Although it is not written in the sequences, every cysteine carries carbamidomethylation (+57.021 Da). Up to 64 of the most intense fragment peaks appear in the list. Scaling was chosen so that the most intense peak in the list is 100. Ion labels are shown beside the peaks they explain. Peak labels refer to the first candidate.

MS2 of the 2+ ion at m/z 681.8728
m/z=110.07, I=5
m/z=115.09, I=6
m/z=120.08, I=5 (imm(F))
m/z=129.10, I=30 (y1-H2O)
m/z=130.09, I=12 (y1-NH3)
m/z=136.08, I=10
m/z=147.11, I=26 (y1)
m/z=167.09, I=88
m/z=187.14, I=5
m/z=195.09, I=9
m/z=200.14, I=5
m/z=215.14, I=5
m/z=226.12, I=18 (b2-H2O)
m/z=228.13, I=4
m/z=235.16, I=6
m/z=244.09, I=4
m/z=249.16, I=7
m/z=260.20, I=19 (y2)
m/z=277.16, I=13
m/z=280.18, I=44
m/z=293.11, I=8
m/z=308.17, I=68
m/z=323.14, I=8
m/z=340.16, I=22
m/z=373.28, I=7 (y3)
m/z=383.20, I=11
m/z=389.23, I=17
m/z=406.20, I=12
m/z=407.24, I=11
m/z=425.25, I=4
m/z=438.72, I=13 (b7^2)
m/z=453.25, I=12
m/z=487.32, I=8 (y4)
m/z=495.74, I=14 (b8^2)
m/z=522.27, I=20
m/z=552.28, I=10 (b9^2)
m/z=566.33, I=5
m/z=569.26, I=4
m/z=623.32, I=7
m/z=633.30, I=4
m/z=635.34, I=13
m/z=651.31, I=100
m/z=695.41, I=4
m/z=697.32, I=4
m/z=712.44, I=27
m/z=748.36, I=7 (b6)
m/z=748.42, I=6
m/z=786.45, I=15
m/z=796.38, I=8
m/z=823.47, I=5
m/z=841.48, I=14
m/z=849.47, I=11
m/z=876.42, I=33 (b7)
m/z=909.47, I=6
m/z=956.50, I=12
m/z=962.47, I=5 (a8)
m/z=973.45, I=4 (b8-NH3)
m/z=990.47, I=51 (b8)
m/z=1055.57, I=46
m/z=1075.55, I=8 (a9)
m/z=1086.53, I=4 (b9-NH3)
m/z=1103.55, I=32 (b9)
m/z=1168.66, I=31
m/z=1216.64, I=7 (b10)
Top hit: KN(deam)KNFDQNLLK, 55%; or KNKN(deam)FDQNLLK, 35%

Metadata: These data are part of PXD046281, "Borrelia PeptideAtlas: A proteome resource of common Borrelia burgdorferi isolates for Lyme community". The sample was prepared from Borreliella burgdorferi. The sample: run type: fraction series; strain: B31-5A4; extract: total proteome, high pH reversed-phase fractionation; fraction: fraction 1.